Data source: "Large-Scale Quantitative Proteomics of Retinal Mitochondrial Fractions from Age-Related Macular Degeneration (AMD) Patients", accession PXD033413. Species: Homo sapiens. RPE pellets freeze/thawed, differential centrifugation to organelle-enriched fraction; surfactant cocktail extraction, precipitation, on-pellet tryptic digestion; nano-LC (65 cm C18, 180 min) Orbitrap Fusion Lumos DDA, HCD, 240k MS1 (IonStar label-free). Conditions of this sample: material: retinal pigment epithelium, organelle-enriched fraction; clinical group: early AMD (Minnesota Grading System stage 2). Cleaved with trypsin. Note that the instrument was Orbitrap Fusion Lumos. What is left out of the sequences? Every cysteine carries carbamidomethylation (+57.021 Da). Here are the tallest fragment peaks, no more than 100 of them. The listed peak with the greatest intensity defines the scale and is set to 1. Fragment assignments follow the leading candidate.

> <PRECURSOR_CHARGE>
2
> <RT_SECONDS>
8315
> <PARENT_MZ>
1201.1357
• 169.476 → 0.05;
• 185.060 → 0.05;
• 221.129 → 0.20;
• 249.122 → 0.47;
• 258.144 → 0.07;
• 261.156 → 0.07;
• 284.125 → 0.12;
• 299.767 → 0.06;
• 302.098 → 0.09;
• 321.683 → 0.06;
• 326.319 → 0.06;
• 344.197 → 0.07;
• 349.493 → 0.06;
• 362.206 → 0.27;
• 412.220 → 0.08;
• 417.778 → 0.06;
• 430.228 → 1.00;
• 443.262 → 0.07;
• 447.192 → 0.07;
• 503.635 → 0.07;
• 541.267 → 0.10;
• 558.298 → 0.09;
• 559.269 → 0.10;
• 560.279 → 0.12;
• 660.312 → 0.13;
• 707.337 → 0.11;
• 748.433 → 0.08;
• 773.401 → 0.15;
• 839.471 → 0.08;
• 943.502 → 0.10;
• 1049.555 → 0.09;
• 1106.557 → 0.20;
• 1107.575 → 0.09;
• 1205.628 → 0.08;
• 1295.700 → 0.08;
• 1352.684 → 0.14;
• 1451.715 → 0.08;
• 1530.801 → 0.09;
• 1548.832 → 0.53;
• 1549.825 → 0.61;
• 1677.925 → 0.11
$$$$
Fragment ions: 430.228 is y4 | 559.269 is y5 | 660.312 is y6 | 773.401 is y7 | 943.502 is y9 | 1106.557 is y10 | 1205.628 is y11 | 1352.684 is y12 | 1548.832 is y14 | 249.122 is b2 | 362.206 is b3 | 1049.555 is b9 | 1295.700 is b11 | 258.144 is y2-H2O | 412.220 is y4-H2O | 541.267 is y5-H2O | 1530.801 is y14-H2O | 344.197 is b3-H2O | 707.337 is b6-H2O | 221.129 is a2 | 261.156 is int. FI | 284.125 is int. EPG | 443.262 is int. PVFV | 1549.825 is y14 iso1
Sequence: TFIFSEKPVFVYGLLTEPGEK (99%)
Elemental formula: C116H173N23O32
Intensity explained: 80%
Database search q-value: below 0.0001
Protein's organism: Homo sapiens
Neutral mass: 2400.257 Da